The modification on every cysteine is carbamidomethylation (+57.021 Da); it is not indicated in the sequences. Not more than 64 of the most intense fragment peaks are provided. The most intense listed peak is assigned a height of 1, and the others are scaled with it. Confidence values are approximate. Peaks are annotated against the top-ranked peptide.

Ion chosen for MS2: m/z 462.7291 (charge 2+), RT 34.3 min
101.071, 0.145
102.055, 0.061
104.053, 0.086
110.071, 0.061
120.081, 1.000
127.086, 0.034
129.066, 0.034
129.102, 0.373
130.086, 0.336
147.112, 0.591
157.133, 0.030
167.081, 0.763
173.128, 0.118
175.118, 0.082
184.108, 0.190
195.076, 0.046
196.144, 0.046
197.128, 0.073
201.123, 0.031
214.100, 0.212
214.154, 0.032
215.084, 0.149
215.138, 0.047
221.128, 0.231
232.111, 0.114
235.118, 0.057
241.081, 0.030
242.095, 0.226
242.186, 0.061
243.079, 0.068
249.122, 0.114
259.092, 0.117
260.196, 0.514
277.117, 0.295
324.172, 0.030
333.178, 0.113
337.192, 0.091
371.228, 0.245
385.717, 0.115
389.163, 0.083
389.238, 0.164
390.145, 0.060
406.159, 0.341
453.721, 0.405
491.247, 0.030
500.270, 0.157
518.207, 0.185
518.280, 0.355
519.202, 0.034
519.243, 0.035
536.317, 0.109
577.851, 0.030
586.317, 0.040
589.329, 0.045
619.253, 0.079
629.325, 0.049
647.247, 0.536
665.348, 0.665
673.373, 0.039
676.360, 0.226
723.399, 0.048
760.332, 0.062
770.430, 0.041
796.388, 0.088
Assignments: 101.07 [a1], 102.06 [immonium E], 104.05 [immonium M], 120.08 [immonium F], 129.10 [y1-H2O], 130.09 [y1-NH3], 147.11 [y1], 232.11 [a2], 241.08 [int EE-H2O], 242.10 [b2-H2O], 242.19 [y2-H2O], 243.08 [b2-NH3], 249.12 [int FE-CO], 259.09 [int EE], 260.20 [y2], 277.12 [int FE], 324.17 [y5-H2O++], 333.18 [y5++], 371.23 [y3-H2O], 389.16 [b3-H2O], 389.24 [y3], 390.15 [b3-NH3], 406.16 [int FEE], 453.72 [parent-H2O++], 500.27 [y4-H2O], 518.21 [b4-H2O], 518.28 [y4], 519.24 [int FEEI], 647.25 [b5-H2O], 665.35 [y5], 760.33 [b6-H2O], 796.39 [y6]
Rank 1: QMFEEIK
Conf.: 99%
PTMs: none; Molecular formula: C41H65N9O13S; Theoretical neutral mass: 923.4423 Da; Precursor mass error: +1.5 ppm; Share of listed intensity explained: 70%; Bond coverage: 6 of 6; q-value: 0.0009; Neutral mass: 923.444 Da

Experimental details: The sample material stems from Actinia fragacea. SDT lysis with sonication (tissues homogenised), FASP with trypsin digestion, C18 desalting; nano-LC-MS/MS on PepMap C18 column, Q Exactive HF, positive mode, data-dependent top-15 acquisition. Sample details: material: nematocysts; extract: SDT buffer protein extract, trypsin digest. The protease used was trypsin. The spectra were recorded on Q Exactive HF.